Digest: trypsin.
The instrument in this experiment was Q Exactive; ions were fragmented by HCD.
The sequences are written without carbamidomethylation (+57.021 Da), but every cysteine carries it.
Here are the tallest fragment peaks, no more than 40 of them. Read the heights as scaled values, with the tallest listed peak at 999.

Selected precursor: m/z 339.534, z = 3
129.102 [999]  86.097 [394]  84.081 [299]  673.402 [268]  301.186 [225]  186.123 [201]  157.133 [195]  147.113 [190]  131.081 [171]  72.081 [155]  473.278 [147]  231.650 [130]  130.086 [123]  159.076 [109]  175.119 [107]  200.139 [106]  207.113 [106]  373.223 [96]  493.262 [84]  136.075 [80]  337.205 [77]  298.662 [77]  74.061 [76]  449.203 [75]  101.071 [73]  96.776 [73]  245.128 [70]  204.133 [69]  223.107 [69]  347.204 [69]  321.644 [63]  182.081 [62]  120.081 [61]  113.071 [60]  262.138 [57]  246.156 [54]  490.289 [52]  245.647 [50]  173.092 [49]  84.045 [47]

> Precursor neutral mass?
1015.580 Da, calculated as (m/z − 1.00728) × 3.

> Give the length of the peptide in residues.
10 residues.

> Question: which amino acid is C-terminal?
It is lysine (K).

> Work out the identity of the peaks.
ion	m/z
y1-18	129.102
Imm-K-17	84.081
y6	673.402
y3	301.186
y2-18	186.123
y1	147.113
a2	131.081
y9(2+)	473.278
y1-17	130.086
b2	159.076
int KPF	373.223
y6(2+)	337.205
y1(2+)	74.061
y2	204.133
Imm-F	120.081

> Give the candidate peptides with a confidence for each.
ASGKPFKPGK (very high)

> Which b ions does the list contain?
b2.